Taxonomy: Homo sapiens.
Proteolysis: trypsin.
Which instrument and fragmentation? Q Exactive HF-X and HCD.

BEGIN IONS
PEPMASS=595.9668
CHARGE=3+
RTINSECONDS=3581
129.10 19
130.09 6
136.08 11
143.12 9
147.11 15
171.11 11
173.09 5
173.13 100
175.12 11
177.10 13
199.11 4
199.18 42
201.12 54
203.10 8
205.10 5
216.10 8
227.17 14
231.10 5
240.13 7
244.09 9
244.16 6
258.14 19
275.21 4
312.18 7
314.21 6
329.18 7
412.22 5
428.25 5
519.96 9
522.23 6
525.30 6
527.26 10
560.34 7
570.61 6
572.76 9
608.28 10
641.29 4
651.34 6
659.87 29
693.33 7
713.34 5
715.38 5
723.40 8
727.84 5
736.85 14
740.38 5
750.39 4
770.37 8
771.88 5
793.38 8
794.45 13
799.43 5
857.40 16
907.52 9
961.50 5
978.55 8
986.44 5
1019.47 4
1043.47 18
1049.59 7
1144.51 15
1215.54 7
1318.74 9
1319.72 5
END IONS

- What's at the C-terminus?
  Arginine, symbol R.

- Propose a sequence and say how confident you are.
  * SLLSGLATGESGWSQHR, 99%

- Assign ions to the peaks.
  173.13 a(2) | 201.12 b(2) | 199.18 internal-LL-CO | 258.14 internal-LSG | 1043.47 y(9) | 857.40 y(7) | 1144.51 y(10) | 227.17 internal-LL | 736.85 y(14)++ | 175.12 y(1) | 171.11 internal-GL | 527.26 y(4) | 608.28 y(11)++ | 572.76 y(10)++ | 143.12 internal-GL-CO | 216.10 internal-SQ | 770.37 y(6) | 793.38 y(15)++ | 693.33 y(13)++ | 1215.54 y(11) | 240.13 internal-LSG-H2O | 312.18 y(2) | 329.18 internal-SGLA | 314.21 b(3) | 522.23 y(9)++ | 713.34 y(5) | 727.84 y(14)-H2O++ | 173.09 internal-AT | 986.44 y(8)

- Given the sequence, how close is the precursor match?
  That is an error of -1.1 ppm, since the calculated m/z is 595.9675.

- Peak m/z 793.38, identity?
  m/z 793.38 is due to y(15)++, that is, the last 15 residues (LSGLATGESGWSQHR), charge 2+.

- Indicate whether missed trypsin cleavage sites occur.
  None were missed.

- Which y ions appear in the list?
  y1, y2, y4, y5, y6, y7, y8, y9, y10, y11, y13, y14 and y15.